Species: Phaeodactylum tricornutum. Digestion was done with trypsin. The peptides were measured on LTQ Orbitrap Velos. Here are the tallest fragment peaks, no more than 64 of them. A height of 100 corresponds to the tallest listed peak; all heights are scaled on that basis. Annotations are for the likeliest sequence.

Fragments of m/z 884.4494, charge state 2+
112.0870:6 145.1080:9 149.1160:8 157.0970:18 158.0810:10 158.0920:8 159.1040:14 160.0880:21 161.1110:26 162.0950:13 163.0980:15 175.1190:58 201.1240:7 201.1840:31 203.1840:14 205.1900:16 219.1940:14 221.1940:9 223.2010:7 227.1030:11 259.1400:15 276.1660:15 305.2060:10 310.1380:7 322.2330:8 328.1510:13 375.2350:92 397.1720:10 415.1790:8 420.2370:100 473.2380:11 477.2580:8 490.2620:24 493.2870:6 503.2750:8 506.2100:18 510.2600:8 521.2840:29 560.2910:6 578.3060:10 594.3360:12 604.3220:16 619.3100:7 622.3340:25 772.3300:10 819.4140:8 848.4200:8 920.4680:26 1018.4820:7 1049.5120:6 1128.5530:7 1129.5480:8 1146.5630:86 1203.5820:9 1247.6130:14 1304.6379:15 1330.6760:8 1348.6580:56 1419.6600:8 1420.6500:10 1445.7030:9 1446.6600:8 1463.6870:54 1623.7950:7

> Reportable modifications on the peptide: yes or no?
Yes. Present: an iTRAQ 8-plex tag on the N-terminus.

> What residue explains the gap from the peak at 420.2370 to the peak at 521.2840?
Gap: 101.0470 | Match: threonine (T) | Residue mass: 101.0477

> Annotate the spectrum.
y1 = 175.1190; y2 = 276.1660; y3 = 375.2350; y4 = 490.2620; y5 = 619.3100; y7 = 819.4140; y8 = 920.4680; y9 = 1049.5120; y10 = 1146.5630; y11 = 1247.6130; y12 = 1348.6580; b1 = 420.2370; b2 = 521.2840; b3 = 622.3340; y1-NH3 = 158.0920; y2-NH3 = 259.1400; y4-NH3 = 473.2380; y10-H2O = 1128.5530; y10-NH3 = 1129.5480; b2-H2O = 503.2750; b3-H2O = 604.3220; a2 = 493.2870; a3 = 594.3360; internal SI = 201.1240; internal PE = 227.1030; internal TPE-H2O = 310.1380; internal TPE = 328.1510; internal PETS = 415.1790; immonium R-NH3 = 112.0870

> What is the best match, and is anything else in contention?
[iTRAQ8plex]-DTTPETSIEDVTR
Confidence: 99%